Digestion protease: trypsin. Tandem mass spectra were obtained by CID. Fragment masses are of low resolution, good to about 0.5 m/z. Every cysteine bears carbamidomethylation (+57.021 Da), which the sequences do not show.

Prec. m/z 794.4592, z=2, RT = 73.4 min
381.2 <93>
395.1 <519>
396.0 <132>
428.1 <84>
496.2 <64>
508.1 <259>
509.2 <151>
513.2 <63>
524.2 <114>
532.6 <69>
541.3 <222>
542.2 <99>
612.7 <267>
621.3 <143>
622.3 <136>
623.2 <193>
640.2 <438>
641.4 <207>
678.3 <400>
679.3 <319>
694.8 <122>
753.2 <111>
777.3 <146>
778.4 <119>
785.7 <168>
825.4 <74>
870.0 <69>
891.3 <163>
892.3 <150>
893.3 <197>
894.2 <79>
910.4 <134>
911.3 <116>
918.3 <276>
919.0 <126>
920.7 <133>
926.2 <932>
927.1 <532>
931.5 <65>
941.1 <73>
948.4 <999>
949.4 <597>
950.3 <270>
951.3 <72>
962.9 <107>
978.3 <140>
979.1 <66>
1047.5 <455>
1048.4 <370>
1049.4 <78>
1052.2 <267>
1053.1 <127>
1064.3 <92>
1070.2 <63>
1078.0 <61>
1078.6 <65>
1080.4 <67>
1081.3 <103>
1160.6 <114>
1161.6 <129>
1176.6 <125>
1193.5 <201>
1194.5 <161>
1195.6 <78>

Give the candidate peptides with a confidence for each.
LADQLVGNVGLIFTK (prob. 99%)

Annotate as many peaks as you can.
395.1	y_3
396.0	y_3 isotope
428.1	b_4
508.1	y_4
513.2	a_5
524.2	b_5-NH3 or y_10²⁺
541.3	b_5
542.2	b_5 isotope
621.3	y_5
623.2	b_6-NH3
640.2	b_6
641.4	b_6 isotope
678.3	y_6
777.3	y_7
891.3	y_8
893.3	b_9-NH3
894.2	b_9-NH3 isotope
910.4	b_9
931.5	y_9-NH3
948.4	y_9
949.4	y_9 isotope
1047.5	y_10
1048.4	y_10 isotope
1080.4	b_11
1160.6	y_11
1176.6	b_12-NH3
1193.5	b_12
1194.5	b_12 isotope

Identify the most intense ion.
m/z 948.4 corresponds to y_9, i.e. the last 9 residues (GNVGLIFTK), charge 1+.

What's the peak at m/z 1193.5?
The annotation at m/z 1193.5 is b_12, which stands for the first 12 residues (LADQLVGNVGLI), charge 1+.

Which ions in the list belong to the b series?
b4, b5, b6, b9, b11 and b12.